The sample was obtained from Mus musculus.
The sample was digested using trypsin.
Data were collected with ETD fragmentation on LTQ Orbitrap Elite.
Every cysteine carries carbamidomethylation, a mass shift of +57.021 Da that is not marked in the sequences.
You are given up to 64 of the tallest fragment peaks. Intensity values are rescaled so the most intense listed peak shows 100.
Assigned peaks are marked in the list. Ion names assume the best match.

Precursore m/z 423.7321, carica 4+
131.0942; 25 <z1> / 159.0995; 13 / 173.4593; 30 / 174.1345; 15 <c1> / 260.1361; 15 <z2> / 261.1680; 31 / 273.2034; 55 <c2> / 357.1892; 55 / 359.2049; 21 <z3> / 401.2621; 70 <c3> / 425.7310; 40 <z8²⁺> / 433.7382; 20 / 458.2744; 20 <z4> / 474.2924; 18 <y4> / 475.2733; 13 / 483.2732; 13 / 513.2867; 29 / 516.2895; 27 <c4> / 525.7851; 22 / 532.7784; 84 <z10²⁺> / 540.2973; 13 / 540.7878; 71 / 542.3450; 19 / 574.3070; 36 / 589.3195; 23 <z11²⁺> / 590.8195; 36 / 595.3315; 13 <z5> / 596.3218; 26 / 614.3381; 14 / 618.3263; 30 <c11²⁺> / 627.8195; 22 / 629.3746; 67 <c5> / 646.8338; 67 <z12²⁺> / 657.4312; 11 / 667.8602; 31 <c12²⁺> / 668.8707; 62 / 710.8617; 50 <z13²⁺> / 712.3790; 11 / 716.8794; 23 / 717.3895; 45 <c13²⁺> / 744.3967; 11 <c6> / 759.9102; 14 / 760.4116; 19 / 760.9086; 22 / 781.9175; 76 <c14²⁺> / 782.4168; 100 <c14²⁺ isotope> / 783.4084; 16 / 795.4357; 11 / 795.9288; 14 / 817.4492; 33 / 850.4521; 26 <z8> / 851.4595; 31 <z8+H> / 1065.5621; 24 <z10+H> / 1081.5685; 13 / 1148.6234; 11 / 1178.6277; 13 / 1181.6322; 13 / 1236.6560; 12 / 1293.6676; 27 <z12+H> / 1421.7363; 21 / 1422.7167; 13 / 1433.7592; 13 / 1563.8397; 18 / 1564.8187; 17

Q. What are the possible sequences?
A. RVQDIDVGPTHVVEK - 0.99

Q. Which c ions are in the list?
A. c1, c2, c3, c4, c5, c6, c11, c12, c13 and c14.

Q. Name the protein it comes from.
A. Vacuolar protein sorting 13D (Vps13d, B1ART2), residues 838 to 852.

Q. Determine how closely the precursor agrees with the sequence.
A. Expected m/z 423.7323; deviation -0.6 ppm.

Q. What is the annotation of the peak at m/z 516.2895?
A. The m/z 516.2895 peak is c4, meaning the first 4 residues (RVQD), charge 1+.